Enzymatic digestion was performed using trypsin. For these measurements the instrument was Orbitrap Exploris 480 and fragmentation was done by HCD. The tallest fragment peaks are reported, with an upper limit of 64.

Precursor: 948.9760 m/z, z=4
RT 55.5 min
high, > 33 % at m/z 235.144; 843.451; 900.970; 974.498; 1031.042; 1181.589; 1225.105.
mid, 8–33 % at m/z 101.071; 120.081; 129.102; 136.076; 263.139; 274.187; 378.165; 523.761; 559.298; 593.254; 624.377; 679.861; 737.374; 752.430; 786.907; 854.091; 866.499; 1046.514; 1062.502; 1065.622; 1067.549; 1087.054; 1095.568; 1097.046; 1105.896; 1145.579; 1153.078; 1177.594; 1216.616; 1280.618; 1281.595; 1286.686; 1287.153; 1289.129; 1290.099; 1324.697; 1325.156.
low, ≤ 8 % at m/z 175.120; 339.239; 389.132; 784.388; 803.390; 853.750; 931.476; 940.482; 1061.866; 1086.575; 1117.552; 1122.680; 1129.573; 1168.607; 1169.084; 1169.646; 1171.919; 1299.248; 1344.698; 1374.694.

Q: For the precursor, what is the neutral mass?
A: In daltons, 3791.875, from (m/z − 1.00728) × 4.

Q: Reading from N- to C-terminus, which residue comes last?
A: R (arginine).

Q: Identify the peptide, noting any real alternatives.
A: VYDTNPLKDVAQSGDELFDIVDELNQVTGQGTRR (very strong, 99%)

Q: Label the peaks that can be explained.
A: 175.120 (y1+), 679.861 (y12++), 737.374 (y13++), 786.907 (y14++), 843.451 (y15++), 900.970 (y16++), 974.498 (y17++), 1031.042 (y18++), 1095.568 (y19++), 1153.078 (y20++), 1181.589 (y21++), 1225.105 (y22++), 1289.129 (y23++), 1067.549 (y29+++), 1177.594 (y32+++), 263.139 (b2+), 378.165 (b3+), 593.254 (b5+), 803.390 (b7+), 931.476 (b8+), 1046.514 (b9+), 523.761 (b9++), 1145.579 (b10+), 1216.616 (b11+), 1344.698 (b12+), 1086.575 (y19-H2O++), 1087.054 (y19-NH3++), 1280.618 (y23-NH3++), 235.144 (a2+), 339.239 (internal-PLK), 389.132 (internal-SGDE), 101.071 (Imm-Q), 120.081 (Imm-F), 136.076 (Imm-Y)

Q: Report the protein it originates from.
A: Ribosomal RNA small subunit methyltransferase A (rsmA, B2UR67), residues 268 to 301.

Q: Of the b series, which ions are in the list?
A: b2, b3, b5, b7, b8, b9, b10, b11 and b12.

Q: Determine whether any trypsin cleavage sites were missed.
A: 2 left uncut: after K8 and R33.

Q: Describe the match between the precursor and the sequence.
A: A theoretical m/z of 948.9723 puts the error at +3.9 ppm.